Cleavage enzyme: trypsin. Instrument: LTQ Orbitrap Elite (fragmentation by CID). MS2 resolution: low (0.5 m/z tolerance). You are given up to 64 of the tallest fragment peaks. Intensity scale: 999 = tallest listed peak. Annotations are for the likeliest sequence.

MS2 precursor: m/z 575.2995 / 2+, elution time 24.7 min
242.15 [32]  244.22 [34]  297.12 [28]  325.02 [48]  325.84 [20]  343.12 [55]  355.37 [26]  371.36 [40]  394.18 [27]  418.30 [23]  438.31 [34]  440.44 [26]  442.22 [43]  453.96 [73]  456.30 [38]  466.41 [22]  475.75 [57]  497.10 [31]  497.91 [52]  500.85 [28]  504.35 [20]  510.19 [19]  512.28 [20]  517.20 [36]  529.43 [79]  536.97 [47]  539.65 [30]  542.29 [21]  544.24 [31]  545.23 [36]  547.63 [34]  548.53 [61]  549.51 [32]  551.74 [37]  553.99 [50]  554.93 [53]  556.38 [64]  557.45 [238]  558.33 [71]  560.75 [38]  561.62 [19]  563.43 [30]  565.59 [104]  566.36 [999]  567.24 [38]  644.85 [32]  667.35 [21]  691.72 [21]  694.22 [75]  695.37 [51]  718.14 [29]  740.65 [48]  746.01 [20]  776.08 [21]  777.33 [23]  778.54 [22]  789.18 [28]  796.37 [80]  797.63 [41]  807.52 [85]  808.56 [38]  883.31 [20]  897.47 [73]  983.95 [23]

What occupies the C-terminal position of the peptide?
Histidine [H].

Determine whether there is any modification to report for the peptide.
No, nothing to report.

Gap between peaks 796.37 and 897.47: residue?
Gap: 101.10 | Match: threonine (T) | Residue mass: 101.05

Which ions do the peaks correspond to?
- y7, 807.52
- b2 +EN, 244.22
- b3 +V, 343.12
- b4 +L, 456.30
- b7 +KPD, 796.37
- b8 +T, 897.47
- b4-18, 438.31
- y7+i, 808.56

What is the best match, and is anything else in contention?
ENVLKPDTPH
Conf.: high

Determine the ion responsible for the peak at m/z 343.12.
m/z 343.12, ion b3, the first 3 residues (ENV), charge 1+.

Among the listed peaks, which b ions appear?
b2, b3, b4, b7 and b8.

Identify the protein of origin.
Galectin (A0A8C0PTM7), residues 236 to 245; the same sequence is also encoded elsewhere (other genes: 8).

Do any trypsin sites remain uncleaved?
Zero missed sites.